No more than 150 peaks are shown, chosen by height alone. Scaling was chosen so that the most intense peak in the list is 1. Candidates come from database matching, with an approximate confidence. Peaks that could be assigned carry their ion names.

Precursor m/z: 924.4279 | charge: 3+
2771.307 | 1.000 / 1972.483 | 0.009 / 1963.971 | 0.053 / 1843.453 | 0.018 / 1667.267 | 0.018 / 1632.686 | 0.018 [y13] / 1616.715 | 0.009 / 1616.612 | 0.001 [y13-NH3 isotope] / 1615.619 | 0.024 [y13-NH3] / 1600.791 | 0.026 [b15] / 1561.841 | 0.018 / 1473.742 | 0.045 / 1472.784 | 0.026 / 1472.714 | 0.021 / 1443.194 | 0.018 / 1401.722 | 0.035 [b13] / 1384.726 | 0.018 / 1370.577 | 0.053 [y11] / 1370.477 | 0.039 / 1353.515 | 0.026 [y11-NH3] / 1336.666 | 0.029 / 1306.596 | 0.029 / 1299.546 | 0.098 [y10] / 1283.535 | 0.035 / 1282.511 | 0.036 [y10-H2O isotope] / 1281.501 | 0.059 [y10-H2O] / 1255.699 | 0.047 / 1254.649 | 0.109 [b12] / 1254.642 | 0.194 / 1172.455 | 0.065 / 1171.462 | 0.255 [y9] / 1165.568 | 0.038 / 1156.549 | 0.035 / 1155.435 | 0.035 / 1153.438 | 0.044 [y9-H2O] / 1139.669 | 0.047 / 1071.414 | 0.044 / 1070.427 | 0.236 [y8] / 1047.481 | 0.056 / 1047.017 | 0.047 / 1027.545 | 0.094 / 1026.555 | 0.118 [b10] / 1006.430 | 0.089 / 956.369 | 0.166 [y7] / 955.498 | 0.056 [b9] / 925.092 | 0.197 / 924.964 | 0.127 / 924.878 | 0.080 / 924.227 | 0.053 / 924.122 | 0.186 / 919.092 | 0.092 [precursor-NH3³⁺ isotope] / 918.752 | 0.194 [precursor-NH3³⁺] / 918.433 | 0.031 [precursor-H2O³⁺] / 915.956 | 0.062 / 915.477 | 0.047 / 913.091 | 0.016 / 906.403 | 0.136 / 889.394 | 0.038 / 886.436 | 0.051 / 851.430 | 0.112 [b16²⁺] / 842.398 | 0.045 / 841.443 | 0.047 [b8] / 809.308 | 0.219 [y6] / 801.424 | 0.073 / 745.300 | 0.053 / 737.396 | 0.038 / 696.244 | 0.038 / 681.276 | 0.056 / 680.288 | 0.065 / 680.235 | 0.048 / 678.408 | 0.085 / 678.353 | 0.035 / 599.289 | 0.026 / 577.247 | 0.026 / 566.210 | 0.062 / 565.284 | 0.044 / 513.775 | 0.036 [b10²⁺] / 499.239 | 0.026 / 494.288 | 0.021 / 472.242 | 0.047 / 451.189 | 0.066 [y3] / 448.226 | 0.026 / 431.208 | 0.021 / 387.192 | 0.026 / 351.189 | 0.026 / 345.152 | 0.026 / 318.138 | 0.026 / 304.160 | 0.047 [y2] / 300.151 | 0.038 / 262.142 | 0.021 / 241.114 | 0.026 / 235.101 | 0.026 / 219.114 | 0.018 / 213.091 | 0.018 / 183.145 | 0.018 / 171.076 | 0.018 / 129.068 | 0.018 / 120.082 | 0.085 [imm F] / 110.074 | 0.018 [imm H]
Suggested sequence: LAATHALYNALDFAQTNFENDM[Oxidation]ER
Confidence in the match: 99%
Modifications: oxidation on M22
Precursor error: -1.4 ppm
Intensity explained: 35%
Bonds covered: 13 of 23
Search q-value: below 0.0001

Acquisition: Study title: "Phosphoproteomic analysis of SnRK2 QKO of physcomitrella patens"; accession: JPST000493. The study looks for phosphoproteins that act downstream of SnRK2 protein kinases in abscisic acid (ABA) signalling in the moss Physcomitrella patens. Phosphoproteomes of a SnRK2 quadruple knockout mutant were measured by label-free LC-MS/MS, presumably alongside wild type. Conditions of this sample: organism: Physcomitrella patens. Protein cleavage by trypsin. Run on TripleTOF 5600.